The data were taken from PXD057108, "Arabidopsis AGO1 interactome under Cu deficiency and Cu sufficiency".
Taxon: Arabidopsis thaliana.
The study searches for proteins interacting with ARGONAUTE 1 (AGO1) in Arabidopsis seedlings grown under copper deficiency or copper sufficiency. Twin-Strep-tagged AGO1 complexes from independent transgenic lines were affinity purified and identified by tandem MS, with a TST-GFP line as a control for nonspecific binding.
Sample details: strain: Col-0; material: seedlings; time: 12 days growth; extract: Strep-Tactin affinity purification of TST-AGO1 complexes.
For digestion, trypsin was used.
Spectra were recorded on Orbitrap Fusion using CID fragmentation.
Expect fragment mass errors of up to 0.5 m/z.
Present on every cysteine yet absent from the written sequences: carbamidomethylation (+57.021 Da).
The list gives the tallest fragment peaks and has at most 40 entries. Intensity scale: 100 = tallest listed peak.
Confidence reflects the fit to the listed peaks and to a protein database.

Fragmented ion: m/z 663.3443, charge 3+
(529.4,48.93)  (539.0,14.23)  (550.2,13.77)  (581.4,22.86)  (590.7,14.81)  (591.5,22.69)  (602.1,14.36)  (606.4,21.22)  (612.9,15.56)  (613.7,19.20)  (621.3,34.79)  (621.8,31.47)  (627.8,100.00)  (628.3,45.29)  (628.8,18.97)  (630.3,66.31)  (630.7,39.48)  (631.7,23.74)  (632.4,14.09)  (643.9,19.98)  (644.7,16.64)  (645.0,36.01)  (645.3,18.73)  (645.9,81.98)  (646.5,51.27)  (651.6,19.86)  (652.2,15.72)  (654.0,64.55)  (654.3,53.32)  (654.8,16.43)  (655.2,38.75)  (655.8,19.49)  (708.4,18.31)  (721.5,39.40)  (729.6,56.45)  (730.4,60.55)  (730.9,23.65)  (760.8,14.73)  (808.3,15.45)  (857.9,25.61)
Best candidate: CIKGPDDSEGTVVTGVVVR [0.90]
Modifications: only the fixed ones
Formula: C83H142N24O30S
Calculated monoisotopic mass: 1987.0044 Da
Error: +3.3 ppm
Bond coverage: 3 of 18
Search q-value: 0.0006
Observed mass: 1987.011 Da
Residues whose order the peaks leave open: C1-D7, S8-V12, V13-T14, G15-R19
Explained peaks: y5 = 529.4; y12(2+) = 602.1; b12(2+) or y6 = 630.3; y7 = 729.6; b14(2+) = 730.4; y17(2+) or b17(2+) = 857.9